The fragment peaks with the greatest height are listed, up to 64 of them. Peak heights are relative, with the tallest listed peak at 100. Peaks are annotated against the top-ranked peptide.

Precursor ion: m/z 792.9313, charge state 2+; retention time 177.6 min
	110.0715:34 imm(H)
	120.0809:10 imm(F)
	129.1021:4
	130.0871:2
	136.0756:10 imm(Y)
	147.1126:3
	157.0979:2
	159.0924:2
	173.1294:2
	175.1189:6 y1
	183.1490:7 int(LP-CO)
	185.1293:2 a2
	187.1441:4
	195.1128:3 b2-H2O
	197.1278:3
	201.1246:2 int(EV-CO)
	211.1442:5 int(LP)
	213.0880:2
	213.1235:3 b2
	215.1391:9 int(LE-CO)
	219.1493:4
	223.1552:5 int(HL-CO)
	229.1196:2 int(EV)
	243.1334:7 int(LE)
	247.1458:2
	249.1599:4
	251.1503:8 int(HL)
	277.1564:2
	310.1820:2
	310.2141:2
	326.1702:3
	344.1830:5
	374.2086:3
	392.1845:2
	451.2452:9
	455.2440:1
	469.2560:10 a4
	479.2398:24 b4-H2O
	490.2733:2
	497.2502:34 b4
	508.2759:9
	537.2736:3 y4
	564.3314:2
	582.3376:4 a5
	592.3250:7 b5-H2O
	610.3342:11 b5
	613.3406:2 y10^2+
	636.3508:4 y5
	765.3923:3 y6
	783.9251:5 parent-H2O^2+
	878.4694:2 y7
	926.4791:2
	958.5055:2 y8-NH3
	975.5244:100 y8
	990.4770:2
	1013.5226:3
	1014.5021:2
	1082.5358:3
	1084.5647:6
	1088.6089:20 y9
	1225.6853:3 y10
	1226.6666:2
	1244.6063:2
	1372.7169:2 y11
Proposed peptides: {"(+42.01)-LGFHLPLEVAYQR": "very strong"}
PTMs: acetylation on the N-terminus
Calculated mass: 1583.8460 Da
Precursor mass error: +1.3 ppm
Intensity explained: 78%
Source protein: Plectin (PLEC, Q15149)
Location: 3951-3963
Organism: Homo sapiens
Precursor neutral mass: 1583.848 Da

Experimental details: The sample was sourced from Homo sapiens. Experimental condition: strain: OVISE; material: cultured cells; genotype: ARID1A mutant with tet-inducible wild-type ARID1A; treatment: doxycycline (ARID1A induction); dose: 1 µg/ml; time: 96 h; medium: RPMI 1640 with 10% fetal calf serum. The enzyme used for digestion was trypsin. Method used for fragmentation: HCD.